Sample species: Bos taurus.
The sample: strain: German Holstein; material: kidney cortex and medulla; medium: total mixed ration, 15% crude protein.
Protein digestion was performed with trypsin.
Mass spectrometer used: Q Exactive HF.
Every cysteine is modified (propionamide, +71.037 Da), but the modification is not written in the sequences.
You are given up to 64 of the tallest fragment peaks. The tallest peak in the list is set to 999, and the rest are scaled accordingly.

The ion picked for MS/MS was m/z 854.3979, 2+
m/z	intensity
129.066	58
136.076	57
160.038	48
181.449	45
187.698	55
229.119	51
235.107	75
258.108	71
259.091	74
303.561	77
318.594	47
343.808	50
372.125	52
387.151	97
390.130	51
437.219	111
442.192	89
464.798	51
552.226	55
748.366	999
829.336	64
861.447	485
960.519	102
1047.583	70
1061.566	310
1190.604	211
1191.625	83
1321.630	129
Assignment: GAEEMETVIPVDVM(diox)R
P(correct): 0.85
Formula: C70H118N18O27S2; Bond coverage: 9 of 14; Source protein: Parkinson disease protein 7 homolog (PARK7, Q5E946); Position in protein: 13-27; Taxon: Bos taurus; Neutral mass: 1706.781 Da; Stretches of unproven order: G1-A2, P10-D12, V13-R15
Interpreted peaks: 437.219 [y3], 748.366 [y6], 861.447 [y7], 960.519 [y8], 1061.566 [y9], 1190.604 [y10], 1321.630 [y11], 129.066 [b2], 258.108 [b3], 387.151 [b4], 829.336 [b8-H2O], 259.091 [EE internal], 372.125 [EEM-H2O internal], 390.130 [EEM internal]